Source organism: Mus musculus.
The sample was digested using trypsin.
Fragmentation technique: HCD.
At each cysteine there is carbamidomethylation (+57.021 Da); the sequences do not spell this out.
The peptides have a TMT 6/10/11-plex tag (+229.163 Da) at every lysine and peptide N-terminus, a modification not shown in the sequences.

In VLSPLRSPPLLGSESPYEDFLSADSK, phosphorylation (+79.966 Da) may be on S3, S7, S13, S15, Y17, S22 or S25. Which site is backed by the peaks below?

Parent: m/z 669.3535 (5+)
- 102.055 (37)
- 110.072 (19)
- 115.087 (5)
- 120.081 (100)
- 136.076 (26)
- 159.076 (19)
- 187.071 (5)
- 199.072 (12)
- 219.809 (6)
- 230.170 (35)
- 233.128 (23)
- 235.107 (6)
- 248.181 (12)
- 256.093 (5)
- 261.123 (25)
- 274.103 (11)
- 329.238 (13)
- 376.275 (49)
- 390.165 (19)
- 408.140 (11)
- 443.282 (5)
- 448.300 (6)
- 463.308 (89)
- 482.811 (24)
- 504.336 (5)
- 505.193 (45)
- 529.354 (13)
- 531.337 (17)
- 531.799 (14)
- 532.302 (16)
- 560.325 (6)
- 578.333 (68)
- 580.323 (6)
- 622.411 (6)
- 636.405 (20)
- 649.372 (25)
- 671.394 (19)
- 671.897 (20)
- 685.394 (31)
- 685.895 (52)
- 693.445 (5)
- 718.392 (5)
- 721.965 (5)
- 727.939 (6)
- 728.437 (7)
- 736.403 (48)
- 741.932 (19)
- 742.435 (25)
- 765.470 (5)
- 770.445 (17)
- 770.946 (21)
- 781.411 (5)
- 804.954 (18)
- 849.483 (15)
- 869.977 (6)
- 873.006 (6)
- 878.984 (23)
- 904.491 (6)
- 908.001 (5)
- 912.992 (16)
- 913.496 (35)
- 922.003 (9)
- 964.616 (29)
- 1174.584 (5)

There is a fit between b6^2+ at 448.300 and b3 at 529.354 and S7, and none between b6^2+ at 448.300 and b3 at 529.354 and S3. What is seen for b10^2+ at 685.394, b11^2+ at 741.932 and b12^2+ at 770.445 fits S7 and does not fit S13. Supporting ion data: b10^2+ at 685.394, b11^2+ at 741.932 and b12^2+ at 770.445. Fit: S7, not S15. The site is S7, that is, VLSPLRS(ph)PPLLGSESPYEDFLSADSK.

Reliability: 98%
Peak labels: imm. E at 102.055 | imm. F at 120.081 | imm. Y at 136.076 | internal SA at 159.076 | internal AD at 187.071 | whole tag at 230.170 | internal PY-28 at 233.128 | internal GSE-18 at 256.093 | internal PY at 261.123 | internal GSE at 274.103 | b1 at 329.238 | y1 at 376.275 | internal PYE at 390.165 | internal YED at 408.140 | b6^2+ at 448.300 | y2 at 463.308 | b7-98^2+ at 482.811 | internal PYED at 505.193 | b3 at 529.354 | b8-98^2+ at 531.337 | b7^2+ at 531.799 | b7^2+ isotope at 532.302 | y3-18 at 560.325 | y3 at 578.333 | b8^2+ at 580.323 | b10-98^2+ at 636.405 | y4 at 649.372 | b10^2+ at 685.394 | y5-18 at 718.392 | y5 at 736.403 | b11^2+ at 741.932 | b11^2+ isotope at 742.435 | b12^2+ at 770.445 | b12^2+ isotope at 770.946 | b13-18^2+ at 804.954 | y6 at 849.483 | b14-17^2+ at 869.977 | b15-98^2+ at 873.006 | b15-18^2+ at 912.992 | b15^2+ at 922.003 | b7-98 at 964.616